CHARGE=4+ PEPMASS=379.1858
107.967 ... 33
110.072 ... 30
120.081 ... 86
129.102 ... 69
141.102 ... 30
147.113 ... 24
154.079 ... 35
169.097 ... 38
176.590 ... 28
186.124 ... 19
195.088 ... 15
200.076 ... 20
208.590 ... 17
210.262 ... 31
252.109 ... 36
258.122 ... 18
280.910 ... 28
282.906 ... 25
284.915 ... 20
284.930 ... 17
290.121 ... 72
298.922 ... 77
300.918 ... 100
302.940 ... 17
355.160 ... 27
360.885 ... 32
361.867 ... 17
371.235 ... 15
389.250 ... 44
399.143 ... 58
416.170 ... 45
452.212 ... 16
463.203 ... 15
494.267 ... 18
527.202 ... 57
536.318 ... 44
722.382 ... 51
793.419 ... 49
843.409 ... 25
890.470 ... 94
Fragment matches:
m/z 110.072: imm H
m/z 120.081: imm F
m/z 129.102: y1-H2O
m/z 141.102: internal PA-CO
m/z 147.113: y1
m/z 169.097: internal PA
m/z 186.124: internal GK
m/z 195.088: b2
m/z 200.076: b4(2+)
m/z 252.109: b3
m/z 355.160: internal PAAD
m/z 389.250: y4
m/z 399.143: b4
m/z 452.212: internal PPAAD
m/z 463.203: b5-CH4SO
m/z 494.267: y10(2+)
m/z 527.202: b5
m/z 536.318: y5
m/z 722.382: y7
m/z 793.419: y8
m/z 890.470: y9
Proposed sequence: HGGM[Oxidation]QPPAADFGGKK (0.99)
Mods: oxidation on M4
Calculated mass: 1512.7143 Da
Bonds covered: 10 of 14
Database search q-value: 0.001
Protein match: Uncharacterized protein (NVIE_028080, A0A060HKP0)
Observed mass: 1512.714 Da
Stretches of unproven order: H1-G2, A9-D10, G12-K14

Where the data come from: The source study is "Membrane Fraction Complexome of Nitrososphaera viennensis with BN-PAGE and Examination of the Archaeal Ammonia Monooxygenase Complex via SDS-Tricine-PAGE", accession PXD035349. Species sampled: Nitrososphaera viennensis EN76. Proteolytic enzyme: trypsin. Note that the instrument was Q Exactive HF. Note that fragments of known charge are reported as if singly charged.